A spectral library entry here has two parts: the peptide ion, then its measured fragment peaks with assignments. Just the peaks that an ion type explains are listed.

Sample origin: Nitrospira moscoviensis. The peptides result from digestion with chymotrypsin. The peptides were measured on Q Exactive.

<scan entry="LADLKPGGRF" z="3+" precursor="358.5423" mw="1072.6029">
<peak_mz>84.08 86.10 112.09 120.08 155.08 157.13 166.09 185.13 187.07 214.13 226.16 242.19 267.15 300.16 331.19 368.20 436.23 472.25 516.26 533.28 661.38</peak_mz>
<rel_int>15.81 100.00 1.52 5.68 1.13 10.03 2.07 2.98 1.82 1.67 1.26 4.22 2.64 2.31 1.60 2.41 3.58 2.62 2.12 47.46 2.47</rel_int>
<ion>"imm(K-NH3)" "imm(L/I)" "imm(R-NH3)" "imm(F)" "PG internal" "a2+" "y1+" "b2+" "AD internal" "GR internal" "KP internal" "LK internal" "y5++" "b3+" "y6++" "b8-NH3++" "y4+" "y9-NH3++" "y5-NH3+" "y5+" "y6+"</ion>
</scan>
Reliability: firm

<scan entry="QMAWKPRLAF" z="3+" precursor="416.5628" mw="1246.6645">
<peak_mz>101.07 104.05 120.08 159.09 166.09 230.13 232.11 242.10 243.08 254.16 258.12 313.13 315.18 366.23 438.28 441.23 499.21 500.20 506.31 586.33 603.36 731.46 917.53 918.54</peak_mz>
<rel_int>7.57 8.15 79.40 61.50 31.67 12.01 3.44 20.52 5.50 14.26 10.21 25.57 4.07 4.14 10.44 5.11 3.02 3.77 3.65 3.72 100.00 17.83 3.17 3.18</rel_int>
<ion>"a1+" "imm(M)" "imm(F)" "imm(W)" "y1+" "AW-CO internal" "a2+" "b2-H2O+" "b2-NH3+" "PR internal" "AW internal" "b3-H2O+" "WK internal" "y6++" "PRLA internal" "b7-NH3++" "b4-H2O+" "b4-NH3+" "y4+" "y5-NH3+" "y5+" "y6+" "y7+" "y7+ isotope"</ion>
</scan>
Reliability: firm

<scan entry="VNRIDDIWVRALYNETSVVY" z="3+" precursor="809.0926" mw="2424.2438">
<peak_mz>171.15 182.08 187.11 199.14 226.08 244.09 278.11 281.15 370.22 506.76 598.33 634.35 661.35 669.87 713.36 726.41 826.44 864.96 929.49 971.00 980.01 1014.52 1023.53 1064.06 1064.55 1073.06 1111.59 1122.59</peak_mz>
<rel_int>7.48 44.82 8.22 5.98 6.33 10.69 4.41 51.62 6.96 5.26 35.19 10.16 4.79 8.54 76.37 40.79 17.69 61.20 47.26 15.01 11.56 100.00 60.69 4.92 8.39 25.41 4.87 6.33</rel_int>
<ion>"VV-CO internal" "y1+" "SV internal" "VV internal" "NE-H2O internal" "NE internal" "YN internal" "y2+" "b3+" "b8++" "b5+" "b10++" "b11-NH3++" "b11++" "b6+" "b12++" "b7+" "b14++" "b15++" "b16-H2O++" "b16++" "b17-H2O++" "b17++" "b18-H2O++" "b18-NH3++" "b18++" "b9+" "b19++"</ion>
</scan>
Reliability: firm

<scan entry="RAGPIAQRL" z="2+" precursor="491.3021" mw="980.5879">
<peak_mz>70.06 84.04 86.10 132.10 183.10 211.12 271.18 425.75 467.31 482.79 495.30 538.35 566.34 694.40 754.46 825.49</peak_mz>
<rel_int>77.66 24.69 100.00 28.21 16.20 14.51 27.73 27.26 16.58 87.34 40.27 14.74 37.57 24.59 18.94 22.36</rel_int>
<ion>"imm(P)" "imm(Q-NH3)" "imm(L/I)" "y1+" "b4-NH3++" "b2-NH3+" "y2-NH3+" "b8++" "a5+" "parent-NH3++" "b5+" "a6+" "b6+" "b7+" "y7+" "y8+"</ion>
</scan>
Reliability: firm